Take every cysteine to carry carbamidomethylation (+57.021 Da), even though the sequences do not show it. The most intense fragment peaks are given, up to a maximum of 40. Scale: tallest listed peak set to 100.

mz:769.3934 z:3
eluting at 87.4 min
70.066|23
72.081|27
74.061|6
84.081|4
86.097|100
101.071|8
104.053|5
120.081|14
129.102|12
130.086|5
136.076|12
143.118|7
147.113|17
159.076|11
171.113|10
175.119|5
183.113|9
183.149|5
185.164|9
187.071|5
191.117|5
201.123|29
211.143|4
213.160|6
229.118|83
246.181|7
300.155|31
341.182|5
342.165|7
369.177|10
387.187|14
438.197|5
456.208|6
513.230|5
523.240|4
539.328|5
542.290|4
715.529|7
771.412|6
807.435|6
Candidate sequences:
- LDASSGYAGAQITPHYDSLLVK (0.90)
Chemical formula: C103H160N26O34
Calculated mass: 2305.1590 Da
Precursor mass error: -0.3 ppm
Measured neutral mass: 2305.158 Da
Order not fixed by the main ion series: L1-D2, S5-A8, G9-L20
Peak annotations:
70.066|23 immonium P
72.081|27 immonium V
74.061|6 y1^2
84.081|4 immonium K-17
86.097|100 immonium L/I
101.071|8 immonium Q
104.053|5 ?
120.081|14 ?
129.102|12 y1-18
130.086|5 y1-17
136.076|12 immonium Y
143.118|7 ?
147.113|17 y1
159.076|11 internal AS
171.113|10 ?
175.119|5 ?
183.113|9 ?
183.149|5 ?
185.164|9 internal LV-28
187.071|5 internal DA
191.117|5 ?
201.123|29 a2
211.143|4 ?
213.160|6 internal LV
229.118|83 b2
246.181|7 y2
300.155|31 b3
341.182|5 ?
342.165|7 ?
369.177|10 b4-18
387.187|14 b4
438.197|5 ?
456.208|6 b5-18
513.230|5 b6-18
523.240|4 ?
539.328|5 ?
542.290|4 ?
715.529|7 ?
771.412|6 y14^2
807.435|6 ?

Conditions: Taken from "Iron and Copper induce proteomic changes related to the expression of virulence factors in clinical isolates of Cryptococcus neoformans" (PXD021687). The sample derives from Cryptococcus neoformans VNI. Sample conditions: strain: clinical isolate 2807 (VNI); material: cytoplasmic protein extract of yeast cells; medium: minimal medium. Digestion of the proteins employed trypsin. The mass spectrometer used for acquisition was Q Exactive HF.